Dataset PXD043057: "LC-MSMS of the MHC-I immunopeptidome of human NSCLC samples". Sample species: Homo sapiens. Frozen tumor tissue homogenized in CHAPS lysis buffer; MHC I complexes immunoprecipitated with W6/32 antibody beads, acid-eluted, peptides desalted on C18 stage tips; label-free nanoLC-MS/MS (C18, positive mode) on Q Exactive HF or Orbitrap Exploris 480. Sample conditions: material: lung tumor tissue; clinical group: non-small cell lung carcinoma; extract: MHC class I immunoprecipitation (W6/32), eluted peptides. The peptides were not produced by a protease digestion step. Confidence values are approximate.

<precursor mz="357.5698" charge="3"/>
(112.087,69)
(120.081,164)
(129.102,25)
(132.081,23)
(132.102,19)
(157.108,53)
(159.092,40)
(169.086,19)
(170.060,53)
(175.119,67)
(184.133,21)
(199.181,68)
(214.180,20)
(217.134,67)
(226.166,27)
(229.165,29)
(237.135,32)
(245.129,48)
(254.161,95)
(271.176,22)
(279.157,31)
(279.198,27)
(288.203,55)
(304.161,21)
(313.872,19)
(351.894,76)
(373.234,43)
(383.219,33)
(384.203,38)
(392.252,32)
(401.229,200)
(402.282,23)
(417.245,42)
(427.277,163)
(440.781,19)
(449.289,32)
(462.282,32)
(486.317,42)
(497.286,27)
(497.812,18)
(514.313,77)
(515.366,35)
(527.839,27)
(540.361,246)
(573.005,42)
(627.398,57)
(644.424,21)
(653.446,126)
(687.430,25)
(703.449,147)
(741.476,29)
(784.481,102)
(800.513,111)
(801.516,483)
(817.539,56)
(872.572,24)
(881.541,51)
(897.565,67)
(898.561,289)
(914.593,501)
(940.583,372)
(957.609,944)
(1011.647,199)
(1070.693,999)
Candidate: RPFLLRRI
Estimated probability: 50%
Also possible: RPFLLRRL (confidence 50%)
These differ only by I and L, which have the same mass.
Peak annotations (first sequence): 112.087 imm(R-NH3); 120.081 imm(F); 132.102 y1; 226.166 a2; 237.135 b2-NH3; 254.161 b2; 271.176 y2-NH3; 279.198 y4++; 288.203 y2; 351.894 parent-NH3+++; 373.234 a3; 383.219 b3-H2O; 384.203 b3-NH3; 392.252 b6++; 401.229 b3; 427.277 y3-NH3; 449.289 y7-NH3++; 486.317 a4; 497.286 b4-NH3; 514.313 b4; 540.361 y4-NH3; 627.398 b5; 653.446 y5-NH3; 800.513 y6-NH3; 817.539 y6; 897.565 y7-NH3; 914.593 y7; 1070.693 parent